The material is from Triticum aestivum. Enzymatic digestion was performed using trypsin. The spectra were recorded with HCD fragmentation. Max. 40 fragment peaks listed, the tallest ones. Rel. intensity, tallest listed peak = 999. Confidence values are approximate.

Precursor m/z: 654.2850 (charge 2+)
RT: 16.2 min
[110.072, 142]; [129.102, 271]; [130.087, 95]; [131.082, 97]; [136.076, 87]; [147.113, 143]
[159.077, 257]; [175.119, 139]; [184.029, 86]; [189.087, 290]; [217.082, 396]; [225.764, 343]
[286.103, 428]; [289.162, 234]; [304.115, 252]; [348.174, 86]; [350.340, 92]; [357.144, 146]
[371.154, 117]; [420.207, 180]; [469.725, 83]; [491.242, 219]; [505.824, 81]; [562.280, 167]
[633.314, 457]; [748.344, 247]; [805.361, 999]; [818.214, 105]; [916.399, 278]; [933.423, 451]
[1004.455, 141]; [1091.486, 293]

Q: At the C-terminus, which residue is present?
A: Arginine, written R.

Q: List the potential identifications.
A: SESAQGDAAAMGGR, 99%

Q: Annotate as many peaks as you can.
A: 131.082: internal SA-CO | 159.077: internal SA | 175.119: y1 | 189.087: a2 | 217.082: b2 | 286.103: b3-H2O | 289.162: y3 | 304.115: b3 | 357.144: b4-H2O | 420.207: y4 | 491.242: y5 | 562.280: y6 | 633.314: y7 | 748.344: y8 | 805.361: y9 | 916.399: y10-NH3 | 933.423: y10 | 1004.455: y11 | 1091.486: y12

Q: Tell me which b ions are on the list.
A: b2 and b3.

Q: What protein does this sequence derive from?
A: T-complex protein 1 subunit eta (CFC21_087470, A0A9R1IH87), residues 528 to 541 (shared; other genes: 2).

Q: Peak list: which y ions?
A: y1, y3, y4, y5, y6, y7, y8, y9, y10, y11 and y12.

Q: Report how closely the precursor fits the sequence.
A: From the calculated m/z, 654.2859, an error of -1.3 ppm follows.